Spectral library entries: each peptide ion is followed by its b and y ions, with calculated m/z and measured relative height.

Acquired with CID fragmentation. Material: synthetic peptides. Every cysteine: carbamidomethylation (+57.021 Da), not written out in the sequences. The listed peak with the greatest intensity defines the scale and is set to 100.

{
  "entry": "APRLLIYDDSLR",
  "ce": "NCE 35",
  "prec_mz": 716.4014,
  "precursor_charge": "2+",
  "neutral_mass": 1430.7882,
  "peak_list": [[288.203, 2, "y2+"], [325.198, 5, "b3+"], [375.235, 72, "y3+"], [414.261, 2, "b7++"], [438.282, 2, "b4+"], [441.222, 2, "y7++"], [490.262, 84, "y4+"], [529.287, 1, "b9++"], [551.366, 5, "b5+"], [554.306, 1, "y9++"], [572.803, 1, "b10++"], [605.289, 6, "y5+"], [629.346, 2, "b11++"], [632.356, 29, "y10++"], [664.450, 12, "b6+"], [680.883, 6, "y11++"], [768.352, 16, "y6+"], [827.514, 8, "b7+"], [881.436, 13, "y7+"], [942.541, 93, "b8+"], [994.520, 14, "y8+"], [1057.568, 100, "b9+"], [1107.604, 25, "y9+"], [1144.600, 8, "b10+"], [1257.684, 11, "b11+"], [1263.706, 1, "y10+"]]
}

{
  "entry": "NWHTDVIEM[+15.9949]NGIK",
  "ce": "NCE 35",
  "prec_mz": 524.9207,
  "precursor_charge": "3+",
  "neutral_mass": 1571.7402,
  "peak_list": [[147.113, 1, "y1+"], [159.113, 1, "y3++"], [216.134, 1, "y4++"], [260.197, 1, "y2+"], [270.122, 1, "b4++"], [289.652, 4, "y5++"], [301.130, 1, "b2+"], [317.218, 2, "y3+"], [327.635, 2, "b5++"], [354.173, 18, "y6++"], [377.169, 11, "b6++"], [410.715, 58, "y7++"], [431.261, 6, "y4+"], [433.711, 31, "b7++"], [438.188, 2, "b3+"], [460.250, 5, "y8++"], [498.233, 15, "b8++"], [539.236, 1, "b4+"], [568.287, 1, "y10++"], [571.750, 5, "b9++"], [578.297, 25, "y5+"], [636.816, 7, "y11++"], [654.263, 8, "b5+"], [657.283, 8, "b11++"], [707.339, 100, "y6+"], [713.825, 26, "b12++"], [729.856, 6, "y12++"], [753.331, 63, "b6+"], [820.423, 15, "y7+"], [866.416, 12, "b7+"], [919.492, 1, "y8+"], [995.458, 1, "b8+"], [1135.566, 1, "y10+"], [1142.494, 1, "b9+"], [1313.558, 1, "b11+"]]
}

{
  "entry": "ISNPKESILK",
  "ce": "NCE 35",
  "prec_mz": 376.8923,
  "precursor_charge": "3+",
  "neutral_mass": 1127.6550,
  "peak_list": [[147.113, 3, "y1+"], [187.144, 1, "y3++"], [201.123, 2, "b2+"], [260.197, 1, "y2+"], [270.661, 1, "b5++"], [295.181, 1, "y5++"], [315.166, 1, "b3+"], [335.182, 1, "b6++"], [359.229, 5, "y6++"], [378.698, 1, "b7++"], [407.755, 6, "y7++"], [412.219, 1, "b4+"], [435.240, 1, "b8++"], [460.313, 3, "y4+"], [464.777, 12, "y8++"], [491.782, 2, "b9++"], [508.293, 100, "y9++"], [540.314, 1, "b5+"], [589.356, 2, "y5+"], [669.357, 1, "b6+"], [717.451, 1, "y6+"], [756.389, 1, "b7+"], [814.503, 1, "y7+"], [869.473, 1, "b8+"]]
}

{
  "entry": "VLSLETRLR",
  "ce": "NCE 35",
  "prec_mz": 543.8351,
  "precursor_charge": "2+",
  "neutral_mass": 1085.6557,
  "peak_list": [[175.119, 58, "y1+"], [213.160, 55, "b2+"], [273.180, 73, "y4++"], [288.203, 40, "y2+"], [300.192, 36, "b3+"], [337.701, 5, "y5++"], [394.243, 38, "y6++"], [400.237, 2, "b7++"], [413.276, 7, "b4+"], [437.759, 100, "y7++"], [444.304, 15, "y3+"], [494.301, 83, "y8++"], [545.352, 1, "y4+"], [643.366, 2, "b6+"], [674.394, 42, "y5+"], [787.478, 18, "y6+"], [799.467, 70, "b7+"], [874.510, 85, "y7+"], [912.551, 86, "b8+"], [987.595, 5, "y8+"]]
}

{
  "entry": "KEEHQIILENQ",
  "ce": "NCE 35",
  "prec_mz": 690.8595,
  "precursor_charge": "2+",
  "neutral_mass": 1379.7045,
  "peak_list": [[258.145, 2, "b2+"], [261.119, 9, "y2+"], [383.198, 1, "b6++"], [387.187, 2, "b3+"], [390.162, 7, "y3+"], [439.740, 3, "b7++"], [496.282, 8, "b8++"], [497.769, 3, "y8++"], [503.246, 13, "y4+"], [524.246, 6, "b4+"], [560.803, 25, "b9++"], [562.291, 7, "y9++"], [616.330, 18, "y5+"], [617.825, 100, "b10++"], [626.812, 40, "y10++"], [652.305, 11, "b5+"], [729.414, 3, "y6+"], [765.389, 17, "b6+"], [857.473, 8, "y7+"], [878.473, 31, "b7+"], [991.557, 23, "b8+"], [994.532, 5, "y8+"], [1120.600, 25, "b9+"], [1123.574, 5, "y9+"], [1234.643, 33, "b10+"], [1252.617, 4, "y10+"]]
}

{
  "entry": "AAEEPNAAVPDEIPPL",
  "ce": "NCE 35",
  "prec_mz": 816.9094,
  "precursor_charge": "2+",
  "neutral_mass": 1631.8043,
  "peak_list": [[229.155, 1, "y2+"], [272.124, 1, "b3+"], [326.207, 26, "y3+"], [401.167, 2, "b4+"], [439.292, 2, "y4+"], [498.219, 1, "b5+"], [568.334, 1, "y5+"], [612.262, 1, "b6+"], [683.299, 5, "b7+"], [683.361, 5, "y6+"], [754.337, 28, "b8+"], [780.414, 100, "y7+"], [853.405, 91, "b9+"], [879.482, 30, "y8+"], [950.458, 6, "b10+"], [950.519, 6, "y9+"], [1021.556, 1, "y10+"], [1065.485, 1, "b11+"], [1135.599, 1, "y11+"], [1194.527, 1, "b12+"], [1232.652, 4, "y12+"], [1307.611, 48, "b13+"], [1361.695, 1, "y13+"], [1404.664, 1, "b14+"], [1501.717, 1, "b15+"]]
}

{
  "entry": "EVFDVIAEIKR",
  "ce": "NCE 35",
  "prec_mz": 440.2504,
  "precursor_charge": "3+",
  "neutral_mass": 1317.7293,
  "peak_list": [[175.119, 12, "y1+"], [208.653, 2, "y3++"], [229.118, 3, "b2+"], [273.174, 14, "y4++"], [303.214, 1, "y2+"], [308.692, 31, "y5++"], [365.235, 98, "y6++"], [376.187, 6, "b3+"], [414.769, 37, "y7++"], [416.298, 5, "y3+"], [472.282, 85, "y8++"], [491.214, 1, "b4+"], [545.341, 1, "y4+"], [545.816, 100, "y9++"], [590.282, 2, "b5+"], [595.351, 1, "y10++"], [616.378, 1, "y5+"], [729.462, 1, "y6+"], [774.403, 1, "b7+"], [828.530, 1, "y7+"], [943.557, 1, "y8+"], [1090.625, 1, "y9+"]]
}

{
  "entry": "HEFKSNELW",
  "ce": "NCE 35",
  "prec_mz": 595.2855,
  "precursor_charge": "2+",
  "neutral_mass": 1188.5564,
  "peak_list": [[205.097, 10, "y1+"], [267.109, 28, "b2+"], [271.640, 1, "b4++"], [315.156, 1, "b5++"], [318.181, 10, "y2+"], [372.177, 6, "b6++"], [414.177, 13, "b3+"], [436.698, 7, "b7++"], [447.224, 1, "y3+"], [462.235, 7, "y7++"], [493.241, 100, "b8++"], [526.756, 1, "y8++"], [542.272, 11, "b4+"], [561.267, 1, "y4+"], [629.304, 2, "b5+"], [648.299, 1, "y5+"], [743.347, 4, "b6+"], [776.394, 8, "y6+"], [872.390, 16, "b7+"], [923.462, 43, "y7+"], [985.474, 21, "b8+"], [1052.505, 18, "y8+"]]
}